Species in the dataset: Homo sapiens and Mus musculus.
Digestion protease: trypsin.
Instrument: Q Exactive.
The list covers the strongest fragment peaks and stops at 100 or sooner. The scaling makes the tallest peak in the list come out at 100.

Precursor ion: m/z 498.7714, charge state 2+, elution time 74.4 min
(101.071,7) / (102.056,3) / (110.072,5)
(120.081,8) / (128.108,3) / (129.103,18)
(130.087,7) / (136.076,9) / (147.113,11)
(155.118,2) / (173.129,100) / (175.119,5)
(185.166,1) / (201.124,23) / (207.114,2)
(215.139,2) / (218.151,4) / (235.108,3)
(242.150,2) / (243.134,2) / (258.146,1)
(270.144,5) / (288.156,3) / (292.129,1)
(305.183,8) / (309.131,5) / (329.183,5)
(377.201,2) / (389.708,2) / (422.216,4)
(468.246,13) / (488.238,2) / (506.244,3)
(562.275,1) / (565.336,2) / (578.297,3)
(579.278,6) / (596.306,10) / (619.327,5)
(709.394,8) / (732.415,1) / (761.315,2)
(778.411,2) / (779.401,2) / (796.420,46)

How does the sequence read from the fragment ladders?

The precursor sits at m/z 498.7714 with charge 2+, so the neutral mass is 995.528 Da.

For the y series, read from the C-terminus and start from water plus a proton (19.018):
y1 147.113: +128.095 = K
y2 218.151: +71.038 = A
y3 305.183: +87.032 = S
y4 468.246: +163.063 = Y
y5 596.306: +128.060 = Q
y6 709.394: +113.088 = L/I
y7 796.420: +87.026 = S
Last y ion to MH+: 200.12 = a mass that would fit L/I + S, or T + V

b fragments, read from the N-terminus, starting with one proton (1.007):
b2 201.124: +200.117 = a mass that would fit L/I + S, or T + V
b3 288.156: +87.032 = S
b? 779.401: +491.245 = unidentified residues
Between the last b ion and the whole peptide (MH+ - H2O): 199.12 = a mass that would fit A + K

The steps fix <gap 200.117>SLQYSAK, where a mass stands for residues that they leave open. Any L could be I.

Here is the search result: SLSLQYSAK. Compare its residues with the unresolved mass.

- SL: calculated 200.116, observed 200.117
The peptide's calculated mass is 995.529 Da.

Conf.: very strong
Peaks accounted for: Q immonium at 101.07, y1-H2O at 129.10, y1-NH3 at 130.09, Y immonium at 136.08, y1 at 147.11, a2 at 173.13, b2 at 201.12, y2 at 218.15, internal-LQ at 242.15, b3-H2O at 270.14, b3 at 288.16, internal-QY at 292.13, y3 at 305.18, internal-SLQ at 329.18, y7-H2O++ at 389.71, y4 at 468.25, y5-H2O at 578.30, y5-NH3 at 579.28, y5 at 596.31, y6 at 709.39, y7-H2O at 778.41, b7 at 779.40, y7 at 796.42